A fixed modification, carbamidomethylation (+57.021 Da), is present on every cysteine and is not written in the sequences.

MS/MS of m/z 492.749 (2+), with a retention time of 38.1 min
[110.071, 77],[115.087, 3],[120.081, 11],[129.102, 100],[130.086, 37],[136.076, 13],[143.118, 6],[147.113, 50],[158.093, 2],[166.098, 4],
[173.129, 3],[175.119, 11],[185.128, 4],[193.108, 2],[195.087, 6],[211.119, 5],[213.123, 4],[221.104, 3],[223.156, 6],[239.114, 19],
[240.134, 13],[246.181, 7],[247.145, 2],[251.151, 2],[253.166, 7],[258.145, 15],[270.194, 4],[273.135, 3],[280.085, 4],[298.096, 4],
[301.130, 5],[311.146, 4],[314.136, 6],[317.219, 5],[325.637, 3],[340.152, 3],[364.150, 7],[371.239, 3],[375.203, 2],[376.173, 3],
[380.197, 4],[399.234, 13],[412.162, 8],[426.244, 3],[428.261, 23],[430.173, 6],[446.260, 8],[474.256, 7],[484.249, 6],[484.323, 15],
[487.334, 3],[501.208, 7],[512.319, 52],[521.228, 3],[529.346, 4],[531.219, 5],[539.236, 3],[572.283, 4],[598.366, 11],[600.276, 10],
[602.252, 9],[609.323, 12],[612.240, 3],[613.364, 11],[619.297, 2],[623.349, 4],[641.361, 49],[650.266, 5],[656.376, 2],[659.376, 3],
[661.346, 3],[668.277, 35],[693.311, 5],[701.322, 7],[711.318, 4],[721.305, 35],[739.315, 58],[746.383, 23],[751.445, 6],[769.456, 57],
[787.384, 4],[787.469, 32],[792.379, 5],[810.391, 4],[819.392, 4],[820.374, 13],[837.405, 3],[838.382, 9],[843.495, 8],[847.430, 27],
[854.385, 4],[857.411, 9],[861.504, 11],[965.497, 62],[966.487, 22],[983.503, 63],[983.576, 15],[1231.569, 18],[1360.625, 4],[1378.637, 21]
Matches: {"HTHYEAVK": "99%"}
PTMs: none
Chemical formula: C44H65N13O13
Theoretical neutral mass: 983.4825 Da
Share of listed intensity explained: 45%
Cleavages seen: 7 of 7
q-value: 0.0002
Termini: one end was not made by the enzyme
Assignments: y1 at 147.113, y2 at 246.181, y3 at 317.219, y4 at 446.260, y5 at 609.323, y6 at 746.383, y7 at 847.430, b2 at 239.114, b3 at 376.173, b4 at 539.236, b5 at 668.277, b6 at 739.315, b7 at 838.382, y1-H2O at 129.102, y1-NH3 at 130.086, b2-H2O at 221.104, b4-H2O at 521.228, b5-H2O at 650.266, b5-H2O^2+ at 325.637, b6-H2O at 721.305, b7-H2O at 820.374, a2 at 211.119, a6 at 711.318, a7 at 810.391, YEA internal at 364.150, HYE-H2O internal at 412.162, HYE internal at 430.173, HYEA internal at 501.208, THYE internal at 531.219, imm(H) at 110.071, imm(Y) at 136.076

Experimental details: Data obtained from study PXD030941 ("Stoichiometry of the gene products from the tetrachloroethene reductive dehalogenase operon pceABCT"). Digested with trypsin. MS/MS acquired on Orbitrap Exploris 480.